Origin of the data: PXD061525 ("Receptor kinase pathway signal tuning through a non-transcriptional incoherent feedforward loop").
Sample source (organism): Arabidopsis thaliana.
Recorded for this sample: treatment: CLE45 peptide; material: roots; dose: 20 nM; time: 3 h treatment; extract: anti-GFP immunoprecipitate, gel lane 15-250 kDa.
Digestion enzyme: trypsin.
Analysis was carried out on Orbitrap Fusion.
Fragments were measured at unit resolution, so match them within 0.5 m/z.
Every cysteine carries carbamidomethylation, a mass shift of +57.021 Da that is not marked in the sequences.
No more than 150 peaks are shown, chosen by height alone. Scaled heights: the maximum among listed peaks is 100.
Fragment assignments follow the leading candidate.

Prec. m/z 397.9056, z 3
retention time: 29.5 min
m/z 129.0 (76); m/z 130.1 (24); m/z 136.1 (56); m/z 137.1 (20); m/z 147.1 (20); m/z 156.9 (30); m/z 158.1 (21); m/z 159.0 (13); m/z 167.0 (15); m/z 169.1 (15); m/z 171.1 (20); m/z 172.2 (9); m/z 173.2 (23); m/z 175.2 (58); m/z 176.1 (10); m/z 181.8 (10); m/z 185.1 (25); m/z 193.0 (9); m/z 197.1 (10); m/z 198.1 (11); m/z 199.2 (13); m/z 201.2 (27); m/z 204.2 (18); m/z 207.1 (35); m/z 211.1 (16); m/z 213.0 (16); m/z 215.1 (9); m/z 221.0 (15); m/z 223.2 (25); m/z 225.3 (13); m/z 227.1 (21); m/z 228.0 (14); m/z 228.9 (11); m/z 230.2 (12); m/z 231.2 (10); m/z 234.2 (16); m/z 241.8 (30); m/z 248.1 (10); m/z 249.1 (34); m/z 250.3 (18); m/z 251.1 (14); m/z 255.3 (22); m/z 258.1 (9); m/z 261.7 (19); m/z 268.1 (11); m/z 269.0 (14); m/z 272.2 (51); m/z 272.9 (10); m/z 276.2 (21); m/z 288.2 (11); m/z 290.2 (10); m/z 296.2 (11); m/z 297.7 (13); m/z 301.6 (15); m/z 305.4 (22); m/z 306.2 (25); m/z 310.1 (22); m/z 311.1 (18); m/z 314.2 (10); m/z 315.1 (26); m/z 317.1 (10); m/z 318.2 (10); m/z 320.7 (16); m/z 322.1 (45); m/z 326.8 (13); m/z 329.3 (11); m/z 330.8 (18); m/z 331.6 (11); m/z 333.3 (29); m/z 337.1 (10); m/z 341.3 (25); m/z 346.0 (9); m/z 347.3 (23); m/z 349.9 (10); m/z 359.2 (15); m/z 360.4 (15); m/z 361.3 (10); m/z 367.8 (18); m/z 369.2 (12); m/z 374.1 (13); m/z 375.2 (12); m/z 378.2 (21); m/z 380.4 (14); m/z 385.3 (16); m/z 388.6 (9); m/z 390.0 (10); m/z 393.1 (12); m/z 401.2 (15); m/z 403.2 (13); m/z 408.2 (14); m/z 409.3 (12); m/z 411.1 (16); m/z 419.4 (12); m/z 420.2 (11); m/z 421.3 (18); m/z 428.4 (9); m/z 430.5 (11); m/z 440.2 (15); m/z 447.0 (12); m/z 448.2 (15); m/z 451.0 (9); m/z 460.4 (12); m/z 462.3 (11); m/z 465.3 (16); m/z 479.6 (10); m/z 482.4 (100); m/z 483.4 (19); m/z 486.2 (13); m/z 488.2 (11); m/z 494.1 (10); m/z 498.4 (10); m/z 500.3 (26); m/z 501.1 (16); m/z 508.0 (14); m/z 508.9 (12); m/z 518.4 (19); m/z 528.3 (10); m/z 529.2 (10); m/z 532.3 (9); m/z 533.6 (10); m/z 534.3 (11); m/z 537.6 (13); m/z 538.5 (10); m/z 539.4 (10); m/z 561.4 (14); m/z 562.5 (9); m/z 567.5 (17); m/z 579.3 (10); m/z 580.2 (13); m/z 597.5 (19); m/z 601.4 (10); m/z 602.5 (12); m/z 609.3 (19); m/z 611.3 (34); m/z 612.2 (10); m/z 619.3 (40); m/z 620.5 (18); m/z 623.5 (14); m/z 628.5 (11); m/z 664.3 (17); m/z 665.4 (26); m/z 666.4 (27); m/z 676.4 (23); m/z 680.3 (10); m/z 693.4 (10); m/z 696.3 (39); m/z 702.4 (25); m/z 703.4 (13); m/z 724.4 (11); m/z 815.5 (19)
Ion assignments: 175.2 y1, 272.2 y2, 385.3 y3, 482.4 y4, 241.8 y4^2+, 619.3 y5, 207.1 y5^3+, 483.4 y4 iso1, 620.5 y5 iso1
Proposed sequence: KAIIM[Oxidation]HPLPR
Certainty: 95%
Calculated mass: 1190.6958 Da
Mass error: -0.7 ppm
Intensity explained: 14%
Backbone bonds with an ion: 5 of 9
Observed mass: 1190.695 Da
Residues the ladder does not order: K1-M5